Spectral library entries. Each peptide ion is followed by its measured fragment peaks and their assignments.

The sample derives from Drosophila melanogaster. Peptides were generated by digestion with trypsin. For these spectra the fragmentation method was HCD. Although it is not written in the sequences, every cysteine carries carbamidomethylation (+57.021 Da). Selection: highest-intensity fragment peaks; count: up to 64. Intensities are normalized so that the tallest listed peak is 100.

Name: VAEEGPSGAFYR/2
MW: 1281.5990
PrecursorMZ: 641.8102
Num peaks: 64
102.056 11 immonium E
115.087 6
120.082 7 immonium F
129.103 18
136.076 6 immonium Y
138.055 5
143.082 9
143.118 45 a2
147.113 4
155.082 6 int. GP
171.113 62 b2
173.093 11 int. AE-CO
175.120 27 y1
187.145 28
197.130 6
201.088 22 int. AE
210.079 20
210.091 11
215.140 11
231.098 5 int. EE-CO
240.135 7
241.083 11 int. EE-H2O
242.151 9
259.093 12 int. EE
298.104 5 int. EEG-H2O
300.156 22 b3
303.395 8
316.114 6 int. EEG
330.130 7 int. AEE
338.183 7 y2
399.203 6 y7²⁺
485.252 13 y3
556.288 7 y4
556.335 19
588.347 5
589.349 5
613.311 27 y5
614.360 6
624.346 5
659.385 5
670.290 5
699.381 8
700.342 17 y6
717.393 11
718.393 12
797.397 75 y7
816.465 8
818.463 8
849.439 6
854.419 100 y8
925.481 6
945.519 6
946.521 9
947.525 11
965.451 8 y9-H2O
983.463 49 y9
1003.519 7
1038.573 6
1039.578 17
1040.580 25
1067.512 9
1094.495 7 y10-H2O
1112.505 31 y10
1183.543 16 y11
Conf.: high

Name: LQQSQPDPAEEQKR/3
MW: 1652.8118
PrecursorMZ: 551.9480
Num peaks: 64
101.072 18 immonium Q
104.054 15
104.071 6
106.049 9
110.072 9
129.103 8
131.119 32
141.067 5
141.103 7
147.113 6
169.098 6
175.119 13 y1
185.093 5
187.072 6
198.088 8
208.098 7
210.026 50
210.513 62
212.042 10
213.088 25
216.099 16
225.124 16 b2-NH3
240.099 10
242.151 37 b2
243.135 5
296.063 11
296.926 8
303.407 13
309.121 12
314.074 34
326.146 15 int. QQS-H2O
327.131 9
333.190 6
344.158 13 int. QQS
369.001 5
370.210 5 b3
400.972 6
429.229 27 y7²⁺
456.956 8
457.955 9
459.954 12
462.231 18
487.785 5
507.098 55
509.095 5
525.107 6
535.269 18 y9²⁺
543.991 6
560.316 13 y4
561.021 6
585.300 5 b5
591.278 18
689.362 19 y5
697.838 5 y12-H2O²⁺
704.360 11
705.362 18
742.406 6
760.398 13 y6
855.432 12
857.450 100 y7
890.427 14
891.427 36
972.481 7 y8
1069.532 40 y9
Conf.: high

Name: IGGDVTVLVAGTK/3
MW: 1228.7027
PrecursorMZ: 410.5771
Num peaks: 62
102.056 17
110.072 19
112.087 9
113.838 8
120.082 49
127.087 8
129.103 42 y1-H2O
130.066 10
130.087 20 y1-NH3
130.236 8
136.076 39
139.336 9
143.119 9 a2
147.113 36 y1
148.648 8
149.514 8
159.092 21
167.082 14
169.098 9
169.135 21
173.129 52
175.119 36
185.093 12
185.166 21
187.108 9
187.145 29
188.754 8
195.077 7
201.124 10
201.368 8
207.114 20
213.088 18
213.160 14
215.122 11
217.137 8
227.773 8
236.037 9
248.162 17 y2
301.154 10
303.398 100
305.183 16 y3
320.982 8
329.148 9
343.164 11 b4
376.221 30 y4
396.800 8
400.232 18
412.185 11
413.194 8
416.300 13
418.221 11
475.289 28 y5
499.320 10
525.268 9 b6-H2O
545.344 31
571.397 10
576.309 11
588.374 31 y6
606.362 14
655.387 9
673.951 25
891.098 9
Conf.: high

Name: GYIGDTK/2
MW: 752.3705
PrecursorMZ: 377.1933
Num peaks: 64
101.072 4
101.108 3 immonium K
102.056 11
110.072 32
112.088 4
120.082 15
129.067 3
129.103 35 y1-H2O
130.087 9 y1-NH3
136.076 69 immonium Y
147.114 17 y1
155.082 7
156.078 11
166.098 3
173.093 5
175.087 3
175.120 15
183.077 3
185.166 3
193.098 100 a2
201.088 6
211.384 26
221.093 16 b2
221.105 4
230.151 8 y2-H2O
234.125 9
244.167 3
245.093 14
248.162 51 y2
249.099 6
251.104 10
256.178 9
258.146 3 y5-H2O²⁺
262.120 5
273.088 3
275.172 3
286.141 6 int. IGD
290.147 5
303.392 5
303.412 3
318.090 3
318.110 30
342.110 9
343.094 4
349.184 3
350.159 3
359.136 3
360.120 11
363.189 4 y3
387.189 3 int. IGDT
402.201 3 y4-H2O
402.248 3
403.251 3
405.174 5
420.211 41 y4
473.236 3
473.311 4
485.255 3
486.256 8
500.299 3
533.296 45 y5
540.310 3
542.233 3
549.253 3
Conf.: high

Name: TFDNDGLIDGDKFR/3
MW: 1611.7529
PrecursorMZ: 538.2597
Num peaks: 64
101.072 18
104.054 75
110.072 9
120.081 36 immonium F
129.103 12
130.066 15
130.087 8
133.043 14
136.076 12
143.118 9
147.113 14
149.075 40
170.061 8
171.113 7
175.120 16 y1
176.108 6
177.103 5
185.165 9
187.145 8
197.129 6
199.181 7
201.124 9
209.512 49
215.140 7
216.098 8
219.134 6
221.129 94 a2
230.078 12
243.081 19
249.124 9 b2
260.107 38
276.168 15
303.400 13
308.107 9
309.091 9
317.129 20
326.118 43
339.167 6
347.230 14
373.191 7
375.236 14
385.100 7
402.126 8 int. DNDG
450.283 12 y3
463.278 6
474.304 8
475.285 8
510.778 6 y9²⁺
588.372 5
622.333 27 y5
642.357 8
645.395 38
682.829 5 y12²⁺
737.360 40 y6
755.445 9
758.482 10
812.466 7
815.501 100
838.480 26
850.445 34 y7
856.491 20
926.535 21
943.562 8
1020.554 12 y9
Conf.: high